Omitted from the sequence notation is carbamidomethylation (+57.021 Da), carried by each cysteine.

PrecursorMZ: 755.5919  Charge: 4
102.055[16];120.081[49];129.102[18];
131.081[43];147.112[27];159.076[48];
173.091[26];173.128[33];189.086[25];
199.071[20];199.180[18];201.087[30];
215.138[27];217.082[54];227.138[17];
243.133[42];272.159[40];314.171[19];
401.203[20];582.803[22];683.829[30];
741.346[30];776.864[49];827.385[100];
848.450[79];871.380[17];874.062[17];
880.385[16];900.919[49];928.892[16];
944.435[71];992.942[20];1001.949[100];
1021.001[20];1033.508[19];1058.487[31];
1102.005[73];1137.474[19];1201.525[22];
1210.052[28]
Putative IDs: {"SALEAESESLDSFTADSDSTSRRDSLDK": "99%"}
Mods: none; Chemical formula: C121H195N35O55; Error: -5.1 ppm; Protein match: Synaptotagmin-like protein 4 (SYTL4, Q96C24); Organism: Homo sapiens; Measured neutral mass: 3018.338 Da; Stretches of unproven order: S1-A2, A5-E6, S7-E8, S17-D18, S19-D27
Fragment assignments: y18^2 (1001.949) | y15^2 (827.385) | y20^2 (1102.005) | y17^2 (944.435) | ES internal (217.082) | imm F (120.081) | y14^2 (776.864) | y16^2 (900.919) | b2 (159.076) | a2 (131.081) | LE internal (243.133) | b3 (272.159) | y19^2 (1058.487) | y13^2 (741.346) | EA internal (201.087) | y12^2 (683.829) | y22^2 (1210.052) | LE-CO internal (215.138) | y1 (147.112) | TA internal (173.091) | ST internal (189.086) | y10^2 (582.803) | b12-H2O (1201.525) | b4 (401.203) | ES-H2O internal (199.071) | y18-H2O^2 (992.942) | ALE internal (314.171) | y1-H2O (129.102) | imm E (102.055)

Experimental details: Origin (species): Homo sapiens. The sample: material: colorectal tissue, microdissected cells (FFPE); clinical group: normal mucosa. The enzyme used for digestion was trypsin. Fragment ions were generated by HCD.